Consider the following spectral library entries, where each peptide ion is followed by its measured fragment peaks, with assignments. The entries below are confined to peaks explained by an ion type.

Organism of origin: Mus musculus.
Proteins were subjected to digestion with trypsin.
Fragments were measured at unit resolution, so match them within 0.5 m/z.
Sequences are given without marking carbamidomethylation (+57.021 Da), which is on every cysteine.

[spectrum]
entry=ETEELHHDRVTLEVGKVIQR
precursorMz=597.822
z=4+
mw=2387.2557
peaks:
102.1  269 [a1]
110.1  301 [imm. H]
175.1  277 [y1]
213.1  177 [b2-H2O]
400.4  268 [y7^2]
416.3  736 [y3]
417.3  213 [y3 isotope]
466.8  204 [y12^3]
515.4  967 [y4]
516.3  382 [y4 isotope]
550.8  498 [y14^3]
634.4  380 [y16^3]
643.4  332 [y5]
677.4  380 [y17^3]
699.6  228 [y12^2]
700.4  690 [y6]
701.5  338 [y6 isotope]
757.0  195 [y13^2]
786.6  999 [b13-H2O^2]
795.7  201 [b13^2]
799.5  273 [y7]
825.8  509 [y14^2]
928.6  187 [y8]
Posterior probability: 0.99

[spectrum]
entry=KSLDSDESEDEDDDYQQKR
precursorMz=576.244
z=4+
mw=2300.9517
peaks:
136.1  462 [imm. Y]
175.1  629 [y1]
303.2  278 [y2]
431.3  504 [y3]
444.3  386 [b4]
487.2  297 [b9-H2O^2]
531.1  291 [b5]
598.9  506 [y9^2]
629.3  275 [b6-NH3]
646.3  836 [b6]
647.3  424 [b6 isotope]
656.4  999 [y10^2]
704.4  552 [y5-H2O]
720.8  374 [y11^2]
722.5  589 [y5]
723.4  307 [y5 isotope]
775.3  410 [b7]
837.5  332 [y6]
844.5  295 [b8-H2O]
Posterior probability: 0.99

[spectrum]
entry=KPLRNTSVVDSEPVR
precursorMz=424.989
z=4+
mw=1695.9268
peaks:
157.1  345 [y1-H2O]
175.1  412 [y1]
186.2  222 [y3^2]
198.1  105 [a2]
226.2  126 [b2]
274.2  138 [y2]
321.3  101 [b3-H2O]
353.3  102 [y3-H2O]
354.2  140 [y3-NH3]
371.3  999 [y3]
372.3  185 [y3 isotope]
399.4  176 [b7^2]
448.9  341 [b8^2]
498.3  127 [b9^2]
500.3  102 [y4]
555.9  97 [b10^2]
896.7  99 [b8]
Posterior probability: 0.99